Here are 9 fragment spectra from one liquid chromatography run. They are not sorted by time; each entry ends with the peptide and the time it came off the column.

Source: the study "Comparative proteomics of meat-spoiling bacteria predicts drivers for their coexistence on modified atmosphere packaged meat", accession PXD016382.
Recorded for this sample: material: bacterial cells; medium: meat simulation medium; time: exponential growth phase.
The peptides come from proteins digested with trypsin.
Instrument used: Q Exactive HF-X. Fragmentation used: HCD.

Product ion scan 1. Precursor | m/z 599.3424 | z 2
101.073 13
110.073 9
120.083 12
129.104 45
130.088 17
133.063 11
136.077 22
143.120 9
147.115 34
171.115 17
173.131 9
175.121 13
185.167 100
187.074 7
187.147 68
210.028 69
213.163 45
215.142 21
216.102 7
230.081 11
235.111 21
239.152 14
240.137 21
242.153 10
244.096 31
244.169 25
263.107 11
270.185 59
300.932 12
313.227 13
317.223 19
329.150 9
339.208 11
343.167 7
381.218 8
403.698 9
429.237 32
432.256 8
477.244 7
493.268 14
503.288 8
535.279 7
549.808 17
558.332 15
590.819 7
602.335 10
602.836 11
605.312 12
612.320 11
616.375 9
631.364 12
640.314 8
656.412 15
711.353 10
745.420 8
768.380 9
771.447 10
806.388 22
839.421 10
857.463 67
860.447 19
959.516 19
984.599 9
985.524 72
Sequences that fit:
  VLGAPEHLYAK	firm, 99%
Labelled peaks:
ion	m/z
imm. H	110.073
y1-H2O	129.104
y1-NH3	130.088
imm. Y	136.077
LG-CO internal	143.120
y1	147.115
LG internal	171.115
a2	185.167
b2	213.163
YA internal	235.111
LGA internal	242.153
b3	270.185
LGAP internal	339.208
y3	381.218
y7²⁺	429.237
y9²⁺	493.268
y10²⁺	549.808
y5	631.364
PEHLY internal	640.314
PEHLYA internal	711.353
y7	857.463
y9	985.524
tR = 36.7 min

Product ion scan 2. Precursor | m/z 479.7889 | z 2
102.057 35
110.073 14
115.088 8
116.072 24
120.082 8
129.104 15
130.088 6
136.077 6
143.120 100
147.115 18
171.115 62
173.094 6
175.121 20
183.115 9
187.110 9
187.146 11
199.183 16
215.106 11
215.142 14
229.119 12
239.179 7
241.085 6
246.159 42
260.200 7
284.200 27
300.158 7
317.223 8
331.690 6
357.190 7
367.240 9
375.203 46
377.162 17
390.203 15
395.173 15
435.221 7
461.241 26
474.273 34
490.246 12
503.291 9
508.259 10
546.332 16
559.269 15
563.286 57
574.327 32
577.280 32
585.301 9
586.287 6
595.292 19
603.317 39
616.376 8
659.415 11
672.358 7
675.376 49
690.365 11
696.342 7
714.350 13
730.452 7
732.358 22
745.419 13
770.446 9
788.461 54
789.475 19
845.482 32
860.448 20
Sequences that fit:
  AVLTLANEK	firm, 99%
Labelled peaks:
ion	m/z
imm. E	102.057
y1-H2O	129.104
y1-NH3	130.088
a2	143.120
y1	147.115
b2	171.115
b3	284.200
b4-H2O	367.240
y3	390.203
y4	461.241
y5	574.327
y6	675.376
y7-H2O	770.446
y7	788.461
tR = 38.9 min

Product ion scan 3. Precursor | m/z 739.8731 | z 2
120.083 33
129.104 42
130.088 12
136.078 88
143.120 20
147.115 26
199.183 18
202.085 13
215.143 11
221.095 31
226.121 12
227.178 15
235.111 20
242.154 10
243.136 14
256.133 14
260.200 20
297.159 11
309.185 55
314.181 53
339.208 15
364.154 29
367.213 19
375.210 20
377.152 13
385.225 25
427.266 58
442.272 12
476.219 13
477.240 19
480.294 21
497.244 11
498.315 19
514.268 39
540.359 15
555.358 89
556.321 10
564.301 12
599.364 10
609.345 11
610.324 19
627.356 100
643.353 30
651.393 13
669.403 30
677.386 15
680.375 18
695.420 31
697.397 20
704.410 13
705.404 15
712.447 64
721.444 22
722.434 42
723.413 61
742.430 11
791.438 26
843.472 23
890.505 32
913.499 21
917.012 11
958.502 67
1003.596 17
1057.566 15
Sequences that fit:
  YGSNVDTVYGYLK	firm, 99%
Labelled peaks:
ion	m/z
y1-H2O	129.104
y1-NH3	130.088
imm. Y	136.078
y1	147.115
b2	221.095
y2	260.200
y5	643.353
y6	742.430
y7	843.472
y8	958.502
y9	1057.566
Looks chimeric with: YAELIVSTGVNVSK (2+), giving b2 235.111, b3 364.154, b4 477.240, y8 791.438, y9 890.505, y10 1003.596
tR = 48.8 min

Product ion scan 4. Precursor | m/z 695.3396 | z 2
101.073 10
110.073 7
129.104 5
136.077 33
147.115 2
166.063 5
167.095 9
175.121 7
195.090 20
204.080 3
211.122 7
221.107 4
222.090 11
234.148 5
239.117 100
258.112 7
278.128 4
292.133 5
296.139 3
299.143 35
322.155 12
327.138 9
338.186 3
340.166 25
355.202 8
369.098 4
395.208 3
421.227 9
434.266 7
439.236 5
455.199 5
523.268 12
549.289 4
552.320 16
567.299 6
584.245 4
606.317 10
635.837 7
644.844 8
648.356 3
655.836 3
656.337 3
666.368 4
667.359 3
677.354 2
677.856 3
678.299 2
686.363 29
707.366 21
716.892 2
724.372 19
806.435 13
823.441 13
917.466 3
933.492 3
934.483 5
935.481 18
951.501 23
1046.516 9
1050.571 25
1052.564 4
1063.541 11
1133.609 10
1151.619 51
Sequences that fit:
  YYQEVTGDSLSK	firm, 99%
Labelled peaks:
ion	m/z
imm. Q	101.073
y1-H2O	129.104
imm. Y	136.077
y1	147.115
y2	234.148
a2	299.143
b2	327.138
y8-NH3²⁺	395.208
y4	434.266
b3	455.199
y10-H2O²⁺	523.268
y5	549.289
b4	584.245
y6	606.317
y7	707.366
y8	806.435
y9-H2O	917.466
y9	935.481
y10-NH3	1046.516
y10	1063.541
Looks chimeric with: THTVQVGDTLYR (2+), giving y1 175.121, b2 239.117, y2 338.186, b3 340.166, b4 439.236, y4 552.320, b5 567.299, b6 666.368, y6 724.372, y7 823.441, y8 951.501, y9 1050.571, y10 1151.619
tR = 36.0 min

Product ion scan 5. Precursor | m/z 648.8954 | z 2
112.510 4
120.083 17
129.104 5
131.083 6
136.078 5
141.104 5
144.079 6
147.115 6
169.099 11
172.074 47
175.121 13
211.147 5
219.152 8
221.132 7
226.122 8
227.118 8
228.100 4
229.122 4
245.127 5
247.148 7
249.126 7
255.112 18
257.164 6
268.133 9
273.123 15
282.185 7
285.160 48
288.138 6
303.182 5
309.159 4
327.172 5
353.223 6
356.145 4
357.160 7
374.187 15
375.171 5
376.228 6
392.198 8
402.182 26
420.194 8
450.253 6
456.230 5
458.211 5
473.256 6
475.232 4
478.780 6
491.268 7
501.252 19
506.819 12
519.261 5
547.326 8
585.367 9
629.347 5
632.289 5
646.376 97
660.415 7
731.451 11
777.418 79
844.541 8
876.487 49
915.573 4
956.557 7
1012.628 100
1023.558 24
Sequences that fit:
  NGIPALAITVATR	firm, 99%
Labelled peaks:
ion	m/z
a2	144.079
b2	172.074
y1	175.121
a3	257.164
b3-NH3	268.133
IPA internal	282.185
b3	285.160
PALA internal	353.223
y10²⁺	506.819
y5	547.326
y6	660.415
y7	731.451
y8	844.541
y9	915.573
y10	1012.628
Looks chimeric with: GGGTFVMPVFQR (2+), giving b4 273.123, y2 303.182, b5 420.194, y3 450.253, b6 519.261, y5 646.376, y6 777.418, y7 876.487, y8 1023.558
tR = 54.5 min

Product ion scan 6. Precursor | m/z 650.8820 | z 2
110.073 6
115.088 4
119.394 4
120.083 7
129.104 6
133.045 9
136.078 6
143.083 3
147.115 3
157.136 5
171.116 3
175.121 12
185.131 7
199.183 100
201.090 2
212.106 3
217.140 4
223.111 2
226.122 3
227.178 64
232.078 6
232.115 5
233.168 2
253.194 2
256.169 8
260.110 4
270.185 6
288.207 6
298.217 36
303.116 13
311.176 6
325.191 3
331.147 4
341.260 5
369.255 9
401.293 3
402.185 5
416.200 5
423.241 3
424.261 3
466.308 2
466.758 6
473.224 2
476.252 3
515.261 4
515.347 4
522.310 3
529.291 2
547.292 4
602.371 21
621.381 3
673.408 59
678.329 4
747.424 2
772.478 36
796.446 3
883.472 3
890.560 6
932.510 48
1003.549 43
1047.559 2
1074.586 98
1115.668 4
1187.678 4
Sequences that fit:
  IIAAC(+57.02)VASNILR	firm, 99%
Labelled peaks:
ion	m/z
AA-CO internal	115.088
imm. C(cam)	133.045
AA internal	143.083
IA-CO internal	157.136
VA internal	171.116
y1	175.121
IA internal	185.131
a2	199.183
b2	227.178
AC(+57.02) internal	232.078
C(+57.02)V-CO internal	232.115
IAA internal	256.169
C(+57.02)V internal	260.110
y2	288.207
b3	298.217
AAC(+57.02) internal	303.116
AC(+57.02)V internal	331.147
a4	341.260
b4	369.255
y3	401.293
AAC(+57.02)V internal	402.185
IAAC(+57.02) internal	416.200
y8²⁺	466.758
b5	529.291
y5	602.371
y6	673.408
y7	772.478
y8	932.510
y9	1003.549
y10	1074.586
y11	1187.678
tR = 52.8 min

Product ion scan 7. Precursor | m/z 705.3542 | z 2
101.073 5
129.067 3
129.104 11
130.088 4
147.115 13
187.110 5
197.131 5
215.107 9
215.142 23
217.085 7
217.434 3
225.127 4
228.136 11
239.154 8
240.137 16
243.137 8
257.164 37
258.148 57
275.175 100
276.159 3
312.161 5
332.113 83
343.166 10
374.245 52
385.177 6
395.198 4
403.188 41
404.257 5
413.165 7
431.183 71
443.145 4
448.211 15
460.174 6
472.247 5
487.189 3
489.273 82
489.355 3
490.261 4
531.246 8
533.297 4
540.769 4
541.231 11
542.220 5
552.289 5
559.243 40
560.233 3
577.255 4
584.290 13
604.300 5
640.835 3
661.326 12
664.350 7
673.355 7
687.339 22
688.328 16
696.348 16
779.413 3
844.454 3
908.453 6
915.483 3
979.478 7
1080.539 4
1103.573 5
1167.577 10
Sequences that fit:
  ELSTAEM(+15.99)VEKEK	firm, 99%
Labelled peaks:
ion	m/z
y1-H2O	129.104
y1-NH3	130.088
y1	147.115
a2	215.142
b2-H2O	225.127
b2	243.137
y2-H2O	258.148
y2	276.159
b3-H2O	312.161
y3	404.257
y4	533.297
y9²⁺	540.769
y10-CH4SO²⁺	552.289
y10²⁺	584.290
y11²⁺	640.835
prec-CH4SO²⁺	673.355
prec-H2O²⁺	696.348
y6	779.413
y7-CH4SO	844.454
y7	908.453
y8	979.478
y9	1080.539
y10-CH4SO	1103.573
y10	1167.577
tR = 28.8 min

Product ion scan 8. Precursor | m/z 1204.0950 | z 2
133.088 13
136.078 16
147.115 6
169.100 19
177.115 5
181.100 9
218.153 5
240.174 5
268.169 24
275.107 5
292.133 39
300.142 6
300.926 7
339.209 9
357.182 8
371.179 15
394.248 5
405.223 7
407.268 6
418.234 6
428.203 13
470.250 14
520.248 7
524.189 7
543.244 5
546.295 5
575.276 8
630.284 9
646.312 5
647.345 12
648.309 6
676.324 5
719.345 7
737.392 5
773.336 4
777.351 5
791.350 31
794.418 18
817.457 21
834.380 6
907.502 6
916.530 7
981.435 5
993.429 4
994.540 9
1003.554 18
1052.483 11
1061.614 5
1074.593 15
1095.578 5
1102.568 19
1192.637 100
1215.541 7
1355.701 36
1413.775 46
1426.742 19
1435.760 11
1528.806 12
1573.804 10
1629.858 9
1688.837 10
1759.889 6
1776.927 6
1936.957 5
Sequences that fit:
  YQLDQADFAYPTSLGSNEFLK	firm, 99%
Labelled peaks:
ion	m/z
imm. Y	136.078
y1	147.115
b2-NH3	275.107
b2	292.133
QLD internal	357.182
b3	405.223
y3	407.268
b4	520.248
b5	648.309
b6	719.345
y6	737.392
y7	794.418
b7	834.380
y8	907.502
b8	981.435
y9	994.540
b9	1052.483
y10	1095.578
y11	1192.637
b10	1215.541
y12	1355.701
y13	1426.742
y14	1573.804
y15	1688.837
y16	1759.889
tR = 58.1 min

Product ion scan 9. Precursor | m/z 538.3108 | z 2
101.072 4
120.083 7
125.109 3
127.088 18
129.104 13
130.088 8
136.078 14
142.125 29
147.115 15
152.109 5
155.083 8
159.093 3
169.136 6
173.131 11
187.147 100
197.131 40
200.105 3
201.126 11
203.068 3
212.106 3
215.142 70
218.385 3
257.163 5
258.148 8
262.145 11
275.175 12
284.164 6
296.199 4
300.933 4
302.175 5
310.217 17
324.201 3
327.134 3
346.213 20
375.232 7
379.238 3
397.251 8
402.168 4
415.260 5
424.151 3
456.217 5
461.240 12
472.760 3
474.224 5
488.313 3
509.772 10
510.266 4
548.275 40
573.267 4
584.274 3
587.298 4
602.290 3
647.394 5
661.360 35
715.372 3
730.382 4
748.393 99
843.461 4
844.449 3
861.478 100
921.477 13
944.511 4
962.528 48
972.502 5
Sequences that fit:
  ITLSLSDAQK	firm, 99%
Labelled peaks:
ion	m/z
imm. Q	101.072
y1-H2O	129.104
y1-NH3	130.088
y1	147.115
LS-CO internal	173.131
a2	187.147
b2-H2O	197.131
AQ internal	200.105
LS internal	201.126
SD internal	203.068
b2	215.142
y2-H2O	257.163
y2-NH3	258.148
y2	275.175
TLS-H2O internal	284.164
TLS internal	302.175
b3-H2O	310.217
y3	346.213
b4-H2O	397.251
SDAQ internal	402.168
b4	415.260
y4	461.240
y9-H2O²⁺	472.760
y5	548.275
y6	661.360
y7-H2O	730.382
y7	748.393
y8-H2O	843.461
y8-NH3	844.449
y8	861.478
y9-H2O	944.511
y9	962.528
Looks chimeric with: GPGDNFIIDK (2+), giving b2 155.083, b3 212.106, y2 262.145, b4 327.134, y4 488.313, y8 921.477
tR = 43.7 min